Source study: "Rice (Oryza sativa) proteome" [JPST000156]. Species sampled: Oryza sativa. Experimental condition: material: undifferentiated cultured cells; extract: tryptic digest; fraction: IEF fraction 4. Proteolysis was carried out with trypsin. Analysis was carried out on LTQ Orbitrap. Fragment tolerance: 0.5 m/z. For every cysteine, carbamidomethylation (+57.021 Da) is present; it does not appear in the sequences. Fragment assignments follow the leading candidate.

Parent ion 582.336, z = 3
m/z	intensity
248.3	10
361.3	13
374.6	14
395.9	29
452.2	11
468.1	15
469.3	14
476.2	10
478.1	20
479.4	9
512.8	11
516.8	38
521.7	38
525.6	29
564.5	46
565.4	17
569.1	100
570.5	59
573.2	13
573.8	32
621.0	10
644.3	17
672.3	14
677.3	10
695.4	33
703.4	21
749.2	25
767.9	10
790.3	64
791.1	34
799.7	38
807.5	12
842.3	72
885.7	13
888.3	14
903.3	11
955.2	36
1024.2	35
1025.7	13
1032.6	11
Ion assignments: 248.3: y2 or b5^2, 361.3: y3, 395.9: y7^2, 452.2: y8^2, 476.2: y4, 478.1: b5-NH3 or b9^2, 512.8: b10-H2O^2, 521.7: b10^2, 525.6: y9^2, 573.2: y5-NH3, 677.3: b7-H2O, 695.4: b7, 703.4: y6, 749.2: b14^2, 767.9: y14^2, 790.3: y7, 791.1: y7+i, 799.7: b15^2, 807.5: y15-H2O^2, 842.3: b8, 903.3: y8
Best match: LPLNGTVFLSLNDLTK (confident, 99%)
Modifications: none | Calculated mass: 1743.9771 Da | Bond coverage: 9 of 15 | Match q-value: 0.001